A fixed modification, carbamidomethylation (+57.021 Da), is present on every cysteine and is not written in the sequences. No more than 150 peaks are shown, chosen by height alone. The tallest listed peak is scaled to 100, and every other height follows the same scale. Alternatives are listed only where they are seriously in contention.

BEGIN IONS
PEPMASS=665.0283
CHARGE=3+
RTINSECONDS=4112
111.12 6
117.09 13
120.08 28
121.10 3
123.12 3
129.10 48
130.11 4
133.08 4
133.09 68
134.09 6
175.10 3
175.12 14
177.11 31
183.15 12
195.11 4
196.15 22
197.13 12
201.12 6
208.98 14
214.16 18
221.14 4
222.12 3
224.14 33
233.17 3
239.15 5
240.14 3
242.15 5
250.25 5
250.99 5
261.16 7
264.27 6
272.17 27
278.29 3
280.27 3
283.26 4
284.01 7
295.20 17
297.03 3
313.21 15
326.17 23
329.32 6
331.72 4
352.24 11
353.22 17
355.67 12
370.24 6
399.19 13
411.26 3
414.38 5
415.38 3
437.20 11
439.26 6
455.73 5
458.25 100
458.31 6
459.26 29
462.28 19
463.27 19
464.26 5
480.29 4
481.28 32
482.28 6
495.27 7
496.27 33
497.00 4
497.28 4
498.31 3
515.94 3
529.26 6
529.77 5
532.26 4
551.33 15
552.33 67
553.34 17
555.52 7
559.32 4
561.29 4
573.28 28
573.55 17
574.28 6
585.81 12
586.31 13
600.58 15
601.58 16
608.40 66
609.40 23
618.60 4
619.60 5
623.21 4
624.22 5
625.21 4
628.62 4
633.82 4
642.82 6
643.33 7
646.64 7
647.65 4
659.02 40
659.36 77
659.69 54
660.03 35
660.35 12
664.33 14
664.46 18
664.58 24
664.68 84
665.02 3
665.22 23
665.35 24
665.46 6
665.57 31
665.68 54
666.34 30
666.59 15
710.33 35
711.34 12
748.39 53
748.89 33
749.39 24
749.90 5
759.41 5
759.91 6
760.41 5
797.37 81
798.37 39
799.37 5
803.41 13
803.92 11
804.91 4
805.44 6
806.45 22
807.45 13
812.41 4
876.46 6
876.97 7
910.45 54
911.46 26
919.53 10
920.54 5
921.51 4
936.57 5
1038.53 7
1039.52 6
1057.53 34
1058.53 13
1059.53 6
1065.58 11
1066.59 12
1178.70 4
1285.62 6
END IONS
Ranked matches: {"QLKQPIDIFLSHDWPR": "99%"}
PTMs: none
Molecular formula: C93H141N25O24
Calculated monoisotopic mass: 1992.0581 Da
Precursor mass error: +2.5 ppm
Explained intensity: 50%
Protein: Lariat debranching enzyme (DBR1, Q9UK59)
Residues: 163-178
Species: Homo sapiens
Matched peaks:
  120.08 immonium F
  175.12 y1+
  177.11 b3-NH3++
  201.12 internal LS
  214.16 a2+
  224.14 b2-H2O+
  233.17 internal IF-CO
  242.15 b2+
  261.16 internal IF
  272.17 y2+
  326.17 internal PID
  352.24 b3-H2O+
  353.22 b3-NH3+
  355.67 y5++
  370.24 b3+
  399.19 y6++
  439.26 internal PIDI
  455.73 y7++
  458.25 y3+
  459.26 y3+ isotope
  480.29 b4-H2O+
  481.28 b4-NH3+
  482.28 b4-NH3+ isotope
  498.31 b4+
  529.26 y8++
  529.77 y8++ isotope
  573.28 y4+
  574.28 y4+ isotope
  585.81 y9++
  586.31 y9++ isotope
  643.33 y10++
  659.02 parent-H2O+++
  659.36 parent-NH3+++
  659.69 parent-NH3+++ isotope
  660.03 parent-NH3+++ 2nd isotope
  710.33 y5+
  711.34 y5+ isotope
  748.39 y12++
  759.41 b13-H2O++
  759.91 b13-NH3++
  760.41 b13-NH3++ isotope
  797.37 y6+
  798.37 y6+ isotope
  799.37 y6+ 2nd isotope
  803.41 y13-H2O++
  803.92 y13-H2O++ isotope
  805.44 b7-H2O+
  806.45 b7-NH3+
  807.45 b7-NH3+ isotope
  812.41 y13++
  876.46 y14++
  910.45 y7+
  911.46 y7+ isotope
  919.53 b8-NH3+
  936.57 b8+
  1057.53 y8+
  1058.53 y8+ isotope
  1059.53 y8+ 2nd isotope
  1066.59 b9-NH3+
  1178.70 b10-H2O+
  1285.62 y10+

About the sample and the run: The biological source of the sample is Homo sapiens. Proteins were subjected to digestion with trypsin. Frag. method: HCD.